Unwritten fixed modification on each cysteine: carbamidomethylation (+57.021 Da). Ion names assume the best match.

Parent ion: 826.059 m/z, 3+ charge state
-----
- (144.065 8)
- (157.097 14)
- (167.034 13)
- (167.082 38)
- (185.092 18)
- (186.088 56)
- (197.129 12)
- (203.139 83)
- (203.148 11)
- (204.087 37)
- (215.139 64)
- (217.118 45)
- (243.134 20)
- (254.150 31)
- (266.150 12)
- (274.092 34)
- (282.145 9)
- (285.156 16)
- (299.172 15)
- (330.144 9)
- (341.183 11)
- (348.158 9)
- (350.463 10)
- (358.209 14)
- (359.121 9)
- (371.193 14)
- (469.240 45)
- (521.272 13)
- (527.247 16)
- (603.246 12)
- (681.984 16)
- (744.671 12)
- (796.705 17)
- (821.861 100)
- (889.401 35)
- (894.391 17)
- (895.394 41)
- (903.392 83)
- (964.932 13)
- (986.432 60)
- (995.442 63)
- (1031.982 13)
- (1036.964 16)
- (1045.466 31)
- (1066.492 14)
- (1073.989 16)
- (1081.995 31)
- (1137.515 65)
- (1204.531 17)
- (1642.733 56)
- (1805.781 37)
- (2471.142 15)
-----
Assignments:
203.139 y2+
243.134 b2+
603.246 b5+
894.391 b7+
1642.733 b13+
821.861 b13++
1805.781 b14+
903.392 b14++
995.442 b16++
371.193 y4-NH3+
986.432 b16-H2O++
215.139 a2+
157.097 int. VG
167.082 int. PS-H2O
185.092 int. PS
186.088 int. GQ
285.156 int. VGQ
299.172 int. GQL
330.144 int. YPS-H2O
341.183 int. PSVG
348.158 int. YPS
359.121 int. EDN
469.240 int. PSVGQ
Peptide matches:
- LEDNMYKRSNEFDYPSVGQLA | 90%
Mods: none
Chemical formula: C108H162N28O37S
Monoisotopic mass: 2475.1376 Da
Share of listed intensity explained: 58%
Backbone bonds with an ion: 7 of 20
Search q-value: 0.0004
Source protein: Integrin beta-2 (Itgb2, P11835)
Protein positions: 289-309
Species: Mus musculus
Observed mass: 2475.155 Da
Order taken from the database: L1-E2, D3-M5, Y6-K7, R8-D13, P15-S16, V17-Q19, L20-A21

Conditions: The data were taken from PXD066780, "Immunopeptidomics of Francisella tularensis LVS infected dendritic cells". The study identifies MHC class II peptides from Francisella tularensis presented by mouse bone marrow-derived dendritic cells infected with the LVS strain or its dsbA deletion mutant, with lipopolysaccharide-stimulated uninfected cells as controls. It also compares the proteomes of in vitro cultured LVS and LVS dsbA mutant bacteria by label-free quantitation. MHC-II (I-Ab) complexes were immunoprecipitated with Y-3P antibody, acid-eluted and cleaned by SCX and C18 solid-phase extraction. Bacterial pellets were lysed in SDC and digested with Lys-C/trypsin. Nano-LC C18 reversed phase with positive-mode HCD DDA on a Q Exactive. The peptides went into the measurement without being digested by a protease. What were the spectra measured on? Q Exactive.